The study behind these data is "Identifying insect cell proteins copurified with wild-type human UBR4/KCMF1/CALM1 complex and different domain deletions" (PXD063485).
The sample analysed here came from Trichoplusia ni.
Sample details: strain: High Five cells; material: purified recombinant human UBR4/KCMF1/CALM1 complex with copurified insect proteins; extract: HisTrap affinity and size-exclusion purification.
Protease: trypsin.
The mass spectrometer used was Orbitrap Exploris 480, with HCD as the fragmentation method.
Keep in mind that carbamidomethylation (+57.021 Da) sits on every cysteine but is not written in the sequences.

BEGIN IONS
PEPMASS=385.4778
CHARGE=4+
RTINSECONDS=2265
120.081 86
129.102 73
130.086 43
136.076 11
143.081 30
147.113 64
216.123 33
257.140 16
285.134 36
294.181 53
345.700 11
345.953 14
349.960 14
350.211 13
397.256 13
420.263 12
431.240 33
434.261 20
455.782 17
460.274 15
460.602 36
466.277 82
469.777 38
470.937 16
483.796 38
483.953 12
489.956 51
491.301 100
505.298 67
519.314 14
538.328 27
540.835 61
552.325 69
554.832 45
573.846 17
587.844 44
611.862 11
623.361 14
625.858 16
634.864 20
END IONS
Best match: AAPVRRSISAVHFK [almost certain]
PTMs: none; Chemical formula: C69H115N23O17; Calculated mass: 1537.8841 Da; Explained intensity: 57%; Backbone bonds with an ion: 7 of 13; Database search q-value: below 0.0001; Protein's organism: Trichoplusia ni; Precursor neutral mass: 1537.882 Da
Annotated peaks: 147.113 -> y1, 294.181 -> y2, 431.240 -> y3, 216.123 -> y3++, 466.277 -> y12+++, 349.960 -> y12++++, 489.956 -> y13+++, 143.081 -> b2, 469.777 -> b9++, 505.298 -> b10++, 554.832 -> b11++, 623.361 -> b12++, 129.102 -> y1-H2O, 130.086 -> y1-NH3, 257.140 -> internal HF-CO, 285.134 -> internal HF, 120.081 -> F immonium, 350.211 -> y12++++ isotope